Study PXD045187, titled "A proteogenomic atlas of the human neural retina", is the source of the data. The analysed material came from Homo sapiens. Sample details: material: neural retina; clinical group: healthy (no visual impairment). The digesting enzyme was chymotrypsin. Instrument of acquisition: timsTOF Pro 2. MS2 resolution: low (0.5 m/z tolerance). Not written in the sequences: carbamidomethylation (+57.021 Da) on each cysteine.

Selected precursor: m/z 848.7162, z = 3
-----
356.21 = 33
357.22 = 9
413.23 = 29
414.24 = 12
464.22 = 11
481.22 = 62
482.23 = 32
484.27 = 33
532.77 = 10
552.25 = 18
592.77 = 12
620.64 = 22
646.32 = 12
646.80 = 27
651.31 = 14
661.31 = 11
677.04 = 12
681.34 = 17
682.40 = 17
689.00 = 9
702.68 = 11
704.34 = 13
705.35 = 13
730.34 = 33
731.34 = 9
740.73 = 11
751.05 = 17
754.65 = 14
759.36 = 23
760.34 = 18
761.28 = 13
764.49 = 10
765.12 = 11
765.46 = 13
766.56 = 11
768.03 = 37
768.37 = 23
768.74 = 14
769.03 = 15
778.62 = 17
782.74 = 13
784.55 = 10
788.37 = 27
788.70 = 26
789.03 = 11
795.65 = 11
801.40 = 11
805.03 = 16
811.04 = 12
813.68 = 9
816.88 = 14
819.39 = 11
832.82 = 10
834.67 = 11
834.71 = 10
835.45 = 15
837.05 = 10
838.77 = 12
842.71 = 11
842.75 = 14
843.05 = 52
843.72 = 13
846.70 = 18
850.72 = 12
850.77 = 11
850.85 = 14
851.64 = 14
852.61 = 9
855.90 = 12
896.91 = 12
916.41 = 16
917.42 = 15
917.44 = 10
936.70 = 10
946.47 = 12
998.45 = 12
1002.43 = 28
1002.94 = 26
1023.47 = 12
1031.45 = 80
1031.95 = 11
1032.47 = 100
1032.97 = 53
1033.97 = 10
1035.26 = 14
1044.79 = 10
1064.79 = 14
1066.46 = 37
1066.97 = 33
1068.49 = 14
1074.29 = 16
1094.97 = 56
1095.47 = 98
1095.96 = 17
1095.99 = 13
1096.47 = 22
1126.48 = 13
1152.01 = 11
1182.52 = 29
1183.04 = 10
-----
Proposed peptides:
#1 (ac)-AELGAGGDGHRGGDGAVRSETAPDSY (0.99)
Chemical formula: C103H158N34O42 | Theoretical neutral mass: 2543.1273 Da | Mass error: -0.2 ppm | Matched intensity: 36% | Cleavages seen: 11 of 25 | From protein: Ensconsin (MAP7, Q14244) | Protein's organism: Homo sapiens
Ion assignments: 356.21 -> b3; 357.22 -> b3 isotope; 413.23 -> b4; 481.22 -> y4; 484.27 -> b5; 552.25 -> y5; 646.80 -> b14(2+); 730.34 -> y23(3+); 768.03 -> y24(3+); 819.39 -> y16(2+); 843.05 -> precursor-18(3+); 916.41 -> y18(2+); 946.47 -> b20(2+); 1002.43 -> y20(2+); 1031.45 -> y21(2+); 1032.47 -> b22(2+); 1066.46 -> y22(2+); 1095.47 -> y23(2+)